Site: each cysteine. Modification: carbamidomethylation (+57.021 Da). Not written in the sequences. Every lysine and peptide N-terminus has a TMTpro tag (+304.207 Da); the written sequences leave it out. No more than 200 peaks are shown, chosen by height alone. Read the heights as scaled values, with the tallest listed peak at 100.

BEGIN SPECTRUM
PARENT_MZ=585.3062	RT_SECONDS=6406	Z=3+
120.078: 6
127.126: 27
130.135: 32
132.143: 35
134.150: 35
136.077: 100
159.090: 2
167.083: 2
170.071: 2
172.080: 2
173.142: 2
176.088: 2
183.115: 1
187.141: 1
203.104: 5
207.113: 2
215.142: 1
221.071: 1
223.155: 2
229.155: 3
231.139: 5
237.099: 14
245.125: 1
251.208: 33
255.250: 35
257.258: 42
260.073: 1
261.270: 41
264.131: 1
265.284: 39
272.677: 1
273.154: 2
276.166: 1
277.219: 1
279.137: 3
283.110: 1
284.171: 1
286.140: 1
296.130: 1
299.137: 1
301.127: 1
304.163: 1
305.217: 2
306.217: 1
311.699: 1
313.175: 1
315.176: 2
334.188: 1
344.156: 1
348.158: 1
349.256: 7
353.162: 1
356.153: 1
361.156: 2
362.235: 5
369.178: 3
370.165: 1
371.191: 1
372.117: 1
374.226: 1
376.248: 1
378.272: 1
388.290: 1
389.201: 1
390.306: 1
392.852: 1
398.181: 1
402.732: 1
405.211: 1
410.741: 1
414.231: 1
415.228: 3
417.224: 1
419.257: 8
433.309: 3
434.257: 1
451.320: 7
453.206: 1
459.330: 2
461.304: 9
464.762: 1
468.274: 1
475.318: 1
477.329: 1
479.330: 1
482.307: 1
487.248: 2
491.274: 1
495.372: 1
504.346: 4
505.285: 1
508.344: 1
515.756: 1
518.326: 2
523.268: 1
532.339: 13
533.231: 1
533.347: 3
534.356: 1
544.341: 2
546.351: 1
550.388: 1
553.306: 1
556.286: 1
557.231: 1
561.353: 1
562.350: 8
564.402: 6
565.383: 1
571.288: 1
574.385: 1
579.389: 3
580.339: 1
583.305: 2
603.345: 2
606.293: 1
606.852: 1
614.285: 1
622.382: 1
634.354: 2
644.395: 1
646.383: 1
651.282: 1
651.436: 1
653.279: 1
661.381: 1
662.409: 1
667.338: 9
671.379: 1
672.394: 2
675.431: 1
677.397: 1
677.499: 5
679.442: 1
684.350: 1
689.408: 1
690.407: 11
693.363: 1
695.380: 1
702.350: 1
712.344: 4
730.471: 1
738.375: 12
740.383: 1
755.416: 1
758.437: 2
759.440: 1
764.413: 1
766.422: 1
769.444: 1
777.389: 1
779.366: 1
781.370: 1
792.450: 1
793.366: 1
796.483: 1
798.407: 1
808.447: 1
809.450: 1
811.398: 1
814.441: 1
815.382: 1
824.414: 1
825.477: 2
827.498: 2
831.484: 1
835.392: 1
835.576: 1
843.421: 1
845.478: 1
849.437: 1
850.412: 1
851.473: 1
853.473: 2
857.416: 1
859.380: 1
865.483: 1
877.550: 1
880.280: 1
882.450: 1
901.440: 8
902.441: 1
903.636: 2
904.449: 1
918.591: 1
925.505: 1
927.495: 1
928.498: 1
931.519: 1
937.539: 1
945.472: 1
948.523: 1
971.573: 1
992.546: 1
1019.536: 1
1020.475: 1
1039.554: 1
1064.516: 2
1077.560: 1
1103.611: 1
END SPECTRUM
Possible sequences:
* GVTQYYAYVTER (99%)
Mods: only the fixed ones; Calculated monoisotopic mass: 1752.9007 Da; Matched intensity: 43%; Cleavages seen: 9 of 11; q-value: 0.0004; Precursor neutral mass: 1752.897 Da; Order not shown by the fragments: Y8-V9, E11-R12
Peak labels: tag reporter (127.126), tag reporter (130.135), tag reporter (132.143), tag reporter (134.150), imm. Y (136.077), y2 (304.163), b1 (362.235), y3 (405.211), a2 (433.309), b2 (461.304), y4-NH3 (487.248), b3-H2O (544.341), b3 (562.350), y5 (667.338), b4-H2O (672.394), b4 (690.407), y6 (738.375), a5 (825.477), b5 (853.473), y7 (901.440), y7 M+1 (902.441)

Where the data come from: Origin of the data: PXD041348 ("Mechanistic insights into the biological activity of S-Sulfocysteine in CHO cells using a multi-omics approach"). Sample source (organism): Cricetulus griseus. Conditions of this sample: run type: fraction series; strain: CHO-K1 GS; material: cells; extract: tryptic peptides, high pH reversed-phase fraction; fraction: fraction 2. Enzyme used for proteolysis: trypsin. The mass spectrometer used for acquisition was timsTOF Pro.